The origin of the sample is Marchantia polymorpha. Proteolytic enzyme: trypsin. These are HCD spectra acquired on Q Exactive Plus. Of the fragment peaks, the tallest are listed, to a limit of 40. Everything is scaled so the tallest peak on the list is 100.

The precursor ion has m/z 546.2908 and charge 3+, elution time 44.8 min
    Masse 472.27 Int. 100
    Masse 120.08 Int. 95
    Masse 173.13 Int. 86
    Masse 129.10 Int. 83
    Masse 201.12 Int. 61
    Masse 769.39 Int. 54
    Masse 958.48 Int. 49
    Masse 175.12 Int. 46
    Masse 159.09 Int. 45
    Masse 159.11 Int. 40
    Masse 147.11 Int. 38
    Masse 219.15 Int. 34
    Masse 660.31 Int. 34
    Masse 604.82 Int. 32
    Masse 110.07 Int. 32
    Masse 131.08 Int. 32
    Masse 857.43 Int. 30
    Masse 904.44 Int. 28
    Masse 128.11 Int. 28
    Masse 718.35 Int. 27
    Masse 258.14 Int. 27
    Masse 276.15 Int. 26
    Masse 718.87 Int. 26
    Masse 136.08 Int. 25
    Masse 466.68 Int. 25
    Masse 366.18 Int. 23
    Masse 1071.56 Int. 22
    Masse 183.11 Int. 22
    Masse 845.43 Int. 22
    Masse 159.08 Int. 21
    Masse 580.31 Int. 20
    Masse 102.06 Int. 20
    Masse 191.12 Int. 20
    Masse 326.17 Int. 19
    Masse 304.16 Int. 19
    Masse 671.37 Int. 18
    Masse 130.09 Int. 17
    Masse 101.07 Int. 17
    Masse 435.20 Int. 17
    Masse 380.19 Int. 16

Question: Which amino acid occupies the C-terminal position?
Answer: K (lysine).

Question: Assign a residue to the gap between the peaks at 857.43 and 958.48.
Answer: A residue mass of 101.05, that of threonine (T), matches the observed gap of 101.05.

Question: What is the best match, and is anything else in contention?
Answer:
#1 VTVEHLTGEAQPVEK (99%)

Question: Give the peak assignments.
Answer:
  101.07 imm Q
  102.06 imm E
  110.07 imm H
  129.10 y1-H2O
  130.09 y1-NH3
  131.08 internal TG-CO
  147.11 y1
  159.08 internal TG
  173.13 a2
  183.11 b2-H2O
  201.12 b2
  258.14 y2-H2O
  276.15 y2
  326.17 internal PVE
  366.18 internal VEH
  472.27 y4
  604.82 y11²⁺
  671.37 y6
  718.87 y13²⁺
  769.39 y14²⁺
  857.43 y8
  958.48 y9
  1071.56 y10

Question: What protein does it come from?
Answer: P-type ATPase A domain-containing protein (AXG93_285s1320, A0A176VTL6), residues 372 to 386.